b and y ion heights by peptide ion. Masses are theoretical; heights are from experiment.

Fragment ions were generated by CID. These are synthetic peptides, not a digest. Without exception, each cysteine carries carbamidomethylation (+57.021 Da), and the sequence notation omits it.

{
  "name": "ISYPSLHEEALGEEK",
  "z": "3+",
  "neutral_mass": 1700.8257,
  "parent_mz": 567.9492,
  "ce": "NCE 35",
  "ms2": [[1338.65, 1, "y12"], [1241.60, 1, "y11"], [1240.62, 1, "b11"], [1154.57, 1, "y10"], [1127.54, 2, "b10"], [1041.48, 4, "y9"], [927.46, 1, "b8"], [904.43, 7, "y8"], [798.41, 1, "b7"], [794.88, 528, "y14++"], [778.37, 4, "b14++"], [775.38, 6, "y7"], [751.36, 1000, "y13++"], [713.85, 9, "b13++"], [669.83, 434, "y12++"], [661.36, 10, "b6"], [649.32, 2, "b12++"], [646.34, 8, "y6"], [621.30, 24, "y11++"], [577.79, 3, "y10++"], [575.30, 3, "y5"], [548.27, 4, "b5"], [528.75, 3, "b9++"], [521.25, 8, "y9++"], [464.23, 2, "b8++"], [462.22, 15, "y4"], [461.24, 2, "b4"], [452.72, 3, "y8++"], [405.20, 2, "y3"], [399.71, 2, "b7++"], [388.20, 1, "y7++"], [364.19, 11, "b3"], [276.16, 11, "y2"], [201.12, 56, "b2"]]
}

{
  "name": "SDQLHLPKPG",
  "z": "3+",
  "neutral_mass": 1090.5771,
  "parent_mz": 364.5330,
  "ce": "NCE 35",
  "ms2": [[791.40, 3, "b7"], [761.47, 9, "y7"], [694.35, 6, "b6"], [648.38, 21, "y6"], [581.27, 110, "b5"], [511.32, 99, "y5"], [508.78, 23, "b9++"], [502.78, 689, "y9++"], [460.25, 9, "b8++"], [445.27, 1000, "y8++"], [444.21, 16, "b4"], [398.24, 323, "y4"], [396.21, 4, "b7++"], [381.24, 219, "y7++"], [347.68, 251, "b6++"], [331.12, 24, "b3"], [324.70, 144, "y6++"], [301.19, 21, "y3"], [291.14, 107, "b5++"], [256.17, 67, "y5++"], [203.07, 256, "b2"], [199.62, 21, "y4++"], [173.09, 63, "y2"]]
}

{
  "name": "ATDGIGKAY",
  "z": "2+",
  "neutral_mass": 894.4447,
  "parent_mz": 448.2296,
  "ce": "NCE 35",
  "ms2": [[824.41, 14, "y8"], [723.37, 571, "y7"], [714.38, 260, "b8"], [643.34, 148, "b7"], [608.34, 260, "y6"], [551.32, 117, "y5"], [515.25, 34, "b6"], [458.22, 216, "b5"], [438.23, 1000, "y4"], [412.71, 94, "y8++"], [381.21, 61, "y3"], [362.19, 45, "y7++"], [345.14, 94, "b4"], [322.17, 1, "b7++"], [288.12, 54, "b3"], [276.16, 3, "y5++"], [253.12, 139, "y2"], [219.62, 1, "y4++"], [182.08, 195, "y1"], [173.09, 170, "b2"]]
}

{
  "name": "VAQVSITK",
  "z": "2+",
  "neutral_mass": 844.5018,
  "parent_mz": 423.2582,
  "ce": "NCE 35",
  "ms2": [[746.44, 199, "y7"], [699.40, 28, "b7"], [675.40, 1000, "y6"], [598.36, 15, "b6"], [547.34, 487, "y5"], [485.27, 25, "b5"], [448.28, 244, "y4"], [398.24, 115, "b4"], [373.72, 67, "y7++"], [361.24, 39, "y3"], [338.21, 493, "y6++"], [299.17, 206, "b3"], [248.16, 75, "y2"], [171.11, 275, "b2"], [147.11, 18, "y1"]]
}

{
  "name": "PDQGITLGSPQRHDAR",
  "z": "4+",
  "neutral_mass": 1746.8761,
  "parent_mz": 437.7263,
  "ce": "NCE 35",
  "ms2": [[787.39, 1, "b15++"], [782.40, 8, "b8"], [782.40, 8, "y6"], [768.41, 1, "y14++"], [751.87, 2, "b14++"], [725.38, 12, "b7"], [704.38, 15, "y13++"], [694.36, 5, "b13++"], [675.87, 21, "y12++"], [654.34, 5, "y5"], [625.83, 6, "b12++"], [619.32, 210, "y11++"], [612.30, 135, "b6"], [568.80, 371, "y10++"], [550.95, 55, "y15+++"], [525.26, 38, "b15+++"], [512.61, 1000, "y14+++"], [512.26, 1000, "y9++"], [511.25, 132, "b5"], [501.58, 28, "b14+++"], [498.24, 20, "y4"], [483.75, 99, "y8++"], [440.23, 4, "y7++"], [413.22, 245, "y11+++"], [398.17, 84, "b4"], [391.70, 38, "y6++"], [379.54, 183, "y10+++"], [361.18, 25, "y3"], [341.84, 65, "y9+++"], [341.15, 37, "b3"], [327.68, 17, "y5++"], [322.83, 27, "y8+++"], [293.82, 37, "y7+++"], [261.47, 5, "y6+++"], [249.62, 7, "y4++"], [246.16, 111, "y2"], [213.09, 18, "b2"], [181.10, 3, "y3++"], [175.12, 16, "y1"]]
}

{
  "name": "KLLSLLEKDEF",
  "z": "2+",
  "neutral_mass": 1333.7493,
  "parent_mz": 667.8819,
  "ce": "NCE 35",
  "ms2": [[1206.66, 254, "y10"], [1169.68, 68, "b10"], [1093.58, 449, "y9"], [1040.64, 251, "b9"], [980.49, 441, "y8"], [925.61, 251, "b8"], [893.46, 182, "y7"], [797.51, 392, "b7"], [780.38, 447, "y6"], [585.34, 1000, "b10++"], [555.39, 300, "b5"], [547.29, 6, "y9++"], [538.25, 372, "y4"], [520.82, 258, "b9++"], [490.75, 1, "y8++"], [463.31, 14, "b8++"], [447.23, 2, "y7++"], [442.30, 73, "b4"], [410.16, 26, "y3"], [399.26, 16, "b7++"], [355.27, 198, "b3"], [295.13, 28, "y2"], [278.20, 17, "b5++"], [242.19, 51, "b2"]]
}

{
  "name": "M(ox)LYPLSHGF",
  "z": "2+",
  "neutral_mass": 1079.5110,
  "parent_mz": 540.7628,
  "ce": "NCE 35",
  "ms2": [[933.48, 17, "y8"], [915.44, 26, "b8"], [858.42, 9, "b7"], [820.40, 407, "y7"], [721.36, 11, "b6"], [657.34, 1000, "y6"], [634.33, 22, "b5"], [560.28, 20, "y5"], [521.24, 5, "b4"], [467.25, 32, "y8++"], [458.22, 99, "b8++"], [447.20, 64, "y4"], [429.71, 30, "b7++"], [424.19, 585, "b3"], [410.70, 32, "y7++"], [360.17, 70, "y3"], [329.17, 18, "y6++"], [280.64, 2, "y5++"], [261.13, 325, "b2"], [224.10, 2, "y4++"], [223.11, 8, "y2"], [166.09, 31, "y1"]]
}

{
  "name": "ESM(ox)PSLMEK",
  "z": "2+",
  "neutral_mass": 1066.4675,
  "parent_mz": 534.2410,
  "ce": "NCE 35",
  "ms2": [[938.43, 5, "y8"], [921.37, 12, "b8"], [851.40, 29, "y7"], [792.33, 8, "b7"], [704.36, 1000, "y6"], [661.29, 5, "b6"], [607.31, 40, "y5"], [548.20, 2, "b5"], [520.28, 88, "y4"], [469.72, 19, "y8++"], [461.17, 5, "b4"], [426.20, 95, "y7++"], [407.20, 242, "y3"], [364.12, 30, "b3"], [352.69, 20, "y6++"], [304.16, 19, "y5++"], [276.16, 60, "y2"], [217.08, 7, "b2"]]
}

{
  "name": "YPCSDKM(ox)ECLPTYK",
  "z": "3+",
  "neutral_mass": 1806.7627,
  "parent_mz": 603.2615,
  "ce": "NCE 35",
  "ms2": [[1498.60, 1, "b12"], [1387.62, 1, "y11"], [1300.59, 10, "y10"], [1300.50, 10, "b10"], [1187.42, 5, "b9"], [1185.56, 3, "y9"], [1057.47, 17, "y8"], [1027.39, 4, "b8"], [910.43, 75, "y7"], [898.34, 7, "b7"], [831.34, 49, "b13++"], [822.86, 605, "y13++"], [781.39, 143, "y6"], [774.33, 1000, "y12++"], [751.31, 106, "b6"], [749.80, 97, "b12++"], [699.28, 16, "b11++"], [694.32, 375, "y11++"], [650.80, 130, "y10++"], [650.75, 130, "b10++"], [623.21, 53, "b5"], [621.36, 85, "y5"], [594.21, 329, "b9++"], [529.24, 81, "y8++"], [514.20, 66, "b8++"], [508.28, 297, "y4"], [508.19, 297, "b4"], [455.72, 16, "y7++"], [449.68, 11, "b7++"], [421.15, 91, "b3"], [411.22, 28, "y3"], [391.20, 17, "y6++"], [376.16, 11, "b6++"], [311.18, 9, "y5++"], [310.18, 31, "y2"], [261.12, 82, "b2"], [254.64, 13, "y4++"], [206.12, 1, "y3++"]]
}

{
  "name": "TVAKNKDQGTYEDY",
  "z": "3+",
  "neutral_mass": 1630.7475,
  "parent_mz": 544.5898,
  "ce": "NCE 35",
  "ms2": [[1118.46, 1, "y9"], [990.37, 2, "y8"], [875.34, 1, "y7"], [765.86, 6, "y13++"], [757.42, 8, "b7"], [747.28, 3, "y6"], [725.84, 1000, "b13++"], [716.32, 368, "y12++"], [690.26, 3, "y5"], [680.80, 5, "y11++"], [668.33, 328, "b12++"], [616.76, 2, "y10++"], [603.81, 68, "b11++"], [589.21, 8, "y4"], [559.74, 1, "y9++"], [522.28, 15, "b10++"], [514.30, 3, "b5"], [471.75, 4, "b9++"], [443.24, 7, "b8++"], [426.15, 9, "y3"], [400.26, 1, "b4"], [379.21, 2, "b7++"], [297.11, 117, "y2"], [272.16, 4, "b3"], [257.65, 1, "b5++"], [201.12, 43, "b2"], [182.08, 107, "y1"]]
}

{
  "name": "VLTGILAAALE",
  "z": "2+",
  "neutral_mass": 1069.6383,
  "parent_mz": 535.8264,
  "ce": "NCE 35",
  "ms2": [[971.58, 2, "y10"], [923.59, 350, "b10"], [858.49, 43, "y9"], [810.51, 289, "b9"], [757.45, 36, "y8"], [739.47, 253, "b8"], [700.42, 8, "y7"], [668.43, 391, "b7"], [597.40, 304, "b6"], [587.34, 1000, "y6"], [484.31, 903, "b5"], [474.26, 295, "y5"], [403.22, 374, "y4"], [371.23, 25, "b4"], [332.18, 139, "y3"], [314.21, 28, "b3"], [261.14, 161, "y2"], [213.16, 15, "b2"]]
}

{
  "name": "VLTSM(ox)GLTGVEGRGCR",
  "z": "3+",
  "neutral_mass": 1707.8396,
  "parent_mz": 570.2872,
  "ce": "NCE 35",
  "ms2": [[1104.56, 1, "b11"], [1104.56, 1, "y10"], [975.52, 2, "b10"], [890.43, 1, "y8"], [876.45, 1, "b9"], [833.40, 1, "y7"], [819.43, 3, "b8"], [805.39, 43, "y15++"], [748.85, 1000, "y14++"], [734.34, 7, "y6"], [718.38, 8, "b7"], [698.33, 167, "y13++"], [687.86, 5, "b14++"], [659.35, 4, "b13++"], [654.81, 86, "y12++"], [605.30, 4, "b6"], [605.29, 4, "y5"], [581.29, 101, "y11++"], [548.27, 20, "b5"], [548.27, 20, "y4"], [496.24, 31, "y9++"], [445.72, 19, "y8++"], [417.21, 4, "y7++"], [401.24, 3, "b4"], [367.67, 7, "y6++"], [335.15, 2, "y2"], [314.21, 18, "b3"], [303.15, 17, "y5++"], [213.16, 51, "b2"], [175.12, 2, "y1"], [168.08, 1, "y2++"]]
}